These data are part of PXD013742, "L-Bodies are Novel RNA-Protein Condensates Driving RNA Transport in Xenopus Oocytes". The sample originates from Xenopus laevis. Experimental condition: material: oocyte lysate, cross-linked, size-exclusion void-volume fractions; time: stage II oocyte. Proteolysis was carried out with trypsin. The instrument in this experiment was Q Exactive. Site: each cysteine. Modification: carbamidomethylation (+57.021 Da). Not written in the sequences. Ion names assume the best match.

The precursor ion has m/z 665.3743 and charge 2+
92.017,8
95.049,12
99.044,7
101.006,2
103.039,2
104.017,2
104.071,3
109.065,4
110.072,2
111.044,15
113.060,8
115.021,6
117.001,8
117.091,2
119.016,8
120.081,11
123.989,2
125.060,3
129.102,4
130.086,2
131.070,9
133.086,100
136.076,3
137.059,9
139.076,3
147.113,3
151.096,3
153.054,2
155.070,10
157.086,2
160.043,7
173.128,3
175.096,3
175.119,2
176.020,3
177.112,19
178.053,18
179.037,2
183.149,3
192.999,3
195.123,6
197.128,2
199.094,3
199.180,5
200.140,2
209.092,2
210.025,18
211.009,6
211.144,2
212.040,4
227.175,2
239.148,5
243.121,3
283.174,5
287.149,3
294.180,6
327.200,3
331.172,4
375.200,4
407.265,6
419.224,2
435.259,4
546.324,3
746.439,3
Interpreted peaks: 147.113 y(1) +K, 546.324 y(5), 746.439 y(7) +SI, 129.102 y(1)-H2O, 130.086 y(1)-NH3, 209.092 b(2)-H2O, 435.259 b(4)-H2O
Proposed sequence: EPLLMSIATNLK
ID confidence: 90%
PTMs: none | Chemical formula: C59H104N14O18S | Precursor mass error: -2.5 ppm | Bond coverage: 3 of 11 | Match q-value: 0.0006 | Precursor neutral mass: 1328.734 Da